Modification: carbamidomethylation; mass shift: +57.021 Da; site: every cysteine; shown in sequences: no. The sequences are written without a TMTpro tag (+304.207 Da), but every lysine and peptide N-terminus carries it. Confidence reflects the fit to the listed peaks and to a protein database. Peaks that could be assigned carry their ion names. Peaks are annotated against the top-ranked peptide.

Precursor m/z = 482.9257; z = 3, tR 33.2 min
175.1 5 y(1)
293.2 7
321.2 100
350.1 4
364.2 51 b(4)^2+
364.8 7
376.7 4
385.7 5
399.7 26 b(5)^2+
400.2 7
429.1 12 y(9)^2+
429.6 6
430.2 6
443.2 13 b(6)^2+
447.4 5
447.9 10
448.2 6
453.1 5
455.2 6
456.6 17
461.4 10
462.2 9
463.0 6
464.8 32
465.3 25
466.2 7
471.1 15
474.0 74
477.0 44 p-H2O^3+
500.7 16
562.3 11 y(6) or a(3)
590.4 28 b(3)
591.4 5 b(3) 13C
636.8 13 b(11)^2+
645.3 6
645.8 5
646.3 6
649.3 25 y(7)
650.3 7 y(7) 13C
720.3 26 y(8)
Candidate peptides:
- ATLHASGSAGDR, probability 99%
Elemental formula: C53[13C]7H100N18[15N]2O21
Cleavages seen: 5 of 11
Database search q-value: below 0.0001
Species: Streptomyces formicae
Order not fixed by the main ion series: A1-L3, G7-D11

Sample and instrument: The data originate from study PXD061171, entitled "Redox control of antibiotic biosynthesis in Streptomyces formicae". The sample was obtained from Streptomyces formicae. Recorded for this sample: material: whole-cell biomass; medium: SFM agar; time: 5 days growth. Protein digestion was performed with trypsin. MS2 spectra: CID, acquired on Orbitrap Eclipse. Expect fragment mass errors of up to 0.5 m/z.